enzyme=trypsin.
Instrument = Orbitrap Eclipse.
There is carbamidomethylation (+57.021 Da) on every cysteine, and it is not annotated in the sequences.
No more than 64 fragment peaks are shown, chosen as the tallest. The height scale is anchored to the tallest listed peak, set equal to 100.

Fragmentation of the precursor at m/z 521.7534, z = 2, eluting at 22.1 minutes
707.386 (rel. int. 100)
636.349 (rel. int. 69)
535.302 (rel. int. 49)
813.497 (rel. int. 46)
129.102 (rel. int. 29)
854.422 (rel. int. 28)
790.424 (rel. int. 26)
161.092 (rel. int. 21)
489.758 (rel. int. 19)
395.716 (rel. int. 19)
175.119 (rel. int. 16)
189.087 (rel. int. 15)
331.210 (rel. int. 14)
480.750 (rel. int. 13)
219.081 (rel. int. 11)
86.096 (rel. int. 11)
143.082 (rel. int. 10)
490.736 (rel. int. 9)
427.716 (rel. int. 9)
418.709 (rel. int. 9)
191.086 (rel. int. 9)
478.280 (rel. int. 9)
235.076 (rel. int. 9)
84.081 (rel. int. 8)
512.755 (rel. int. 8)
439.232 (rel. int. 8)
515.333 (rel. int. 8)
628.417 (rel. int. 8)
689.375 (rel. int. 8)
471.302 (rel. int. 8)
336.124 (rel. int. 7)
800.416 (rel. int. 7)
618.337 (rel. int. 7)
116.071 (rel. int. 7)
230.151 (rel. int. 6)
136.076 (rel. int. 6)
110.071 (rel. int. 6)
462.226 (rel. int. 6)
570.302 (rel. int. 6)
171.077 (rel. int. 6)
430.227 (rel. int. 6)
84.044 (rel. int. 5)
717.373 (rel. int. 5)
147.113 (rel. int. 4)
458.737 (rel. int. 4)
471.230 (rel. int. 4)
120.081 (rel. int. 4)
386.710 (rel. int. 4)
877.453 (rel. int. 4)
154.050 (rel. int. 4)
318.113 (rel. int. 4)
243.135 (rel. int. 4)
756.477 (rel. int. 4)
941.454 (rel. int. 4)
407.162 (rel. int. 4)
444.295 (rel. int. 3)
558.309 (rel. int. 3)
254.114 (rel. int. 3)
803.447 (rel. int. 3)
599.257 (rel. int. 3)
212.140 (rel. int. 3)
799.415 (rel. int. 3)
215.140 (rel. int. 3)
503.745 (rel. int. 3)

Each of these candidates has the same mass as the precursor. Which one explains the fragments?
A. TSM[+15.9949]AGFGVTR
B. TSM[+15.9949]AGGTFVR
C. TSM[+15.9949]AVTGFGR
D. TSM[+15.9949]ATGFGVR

D, which is TSM[+15.9949]ATGFGVR. Matched b and y ion counts: 10 for A, 10 for B, 10 for C and 13 for D.

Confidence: secure, 99%
Fragment assignments: 120.081 = Imm-F; 161.092 = a2; 171.077 = b2-18; 175.119 = y1; 189.087 = b2; 191.086 = M[+15.9949]A-28 internal; 219.081 = M[+15.9949]A internal; 235.076 = SM[+15.9949] internal; 318.113 = b3-18; 331.210 = y3; 336.124 = b3; 395.716 = y8-64(2+); 407.162 = b4; 418.709 = y8-18(2+); 427.716 = y8(2+); 439.232 = y9-64(2+); 462.226 = y9-18(2+); 471.230 = y9(2+); 478.280 = y4; 489.758 = parent-64(2+); 512.755 = parent-18(2+); 535.302 = y5; 618.337 = y6-18; 636.349 = y6; 689.375 = y7-18; 707.386 = y7; 790.424 = y8-64; 854.422 = y8; 877.453 = y9-64; 941.454 = y9
Further peaks fit a co-eluting peptide: TKGQLAGVLR (2+, m/z 521.82): 230.151 = b2; 444.295 = y4; 515.333 = y5; 628.417 = y6; 756.477 = y7; 813.497 = y8